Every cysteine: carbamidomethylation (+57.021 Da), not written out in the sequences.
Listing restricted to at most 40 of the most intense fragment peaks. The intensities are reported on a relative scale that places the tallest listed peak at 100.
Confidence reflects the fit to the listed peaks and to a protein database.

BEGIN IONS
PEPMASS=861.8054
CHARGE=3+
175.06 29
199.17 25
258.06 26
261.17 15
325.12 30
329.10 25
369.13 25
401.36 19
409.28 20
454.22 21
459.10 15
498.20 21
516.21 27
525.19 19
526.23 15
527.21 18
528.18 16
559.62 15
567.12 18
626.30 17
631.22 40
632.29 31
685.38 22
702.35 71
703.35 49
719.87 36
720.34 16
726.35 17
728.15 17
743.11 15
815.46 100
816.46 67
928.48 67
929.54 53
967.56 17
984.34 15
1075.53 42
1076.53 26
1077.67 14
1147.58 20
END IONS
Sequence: LLSVINDQTPVQEAFIIADDILR - 90%
Modified residues: none
Backbone bonds with an ion: 10 of 22
Protein: Cell division protein FtsZ (ftsZ, Q10Y59)
Residues: 223-245
Organism: Trichodesmium erythraeum
Precursor neutral mass: 2582.394 Da
Peak annotations: 175.06 is y1 | 199.17 is a2 | 401.36 is y3 | 498.20 is y4-H2O | 516.21 is y4 | 631.22 is y5 | 685.38 is y6-NH3 | 702.35 is y6 | 719.87 is b13^2+ | 815.46 is y7 | 816.46 is y7 13C | 928.48 is y8 | 984.34 is b9 | 1075.53 is y9 | 1076.53 is y9 13C

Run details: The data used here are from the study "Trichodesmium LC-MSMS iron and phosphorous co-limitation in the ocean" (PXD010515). Source organism: Trichodesmium erythraeum IMS101. Sample details: strain: IMS101. Proteins were proteolysed with trypsin. Measurements were performed with Orbitrap Fusion as the instrument. Expect fragment mass errors of up to 0.5 m/z.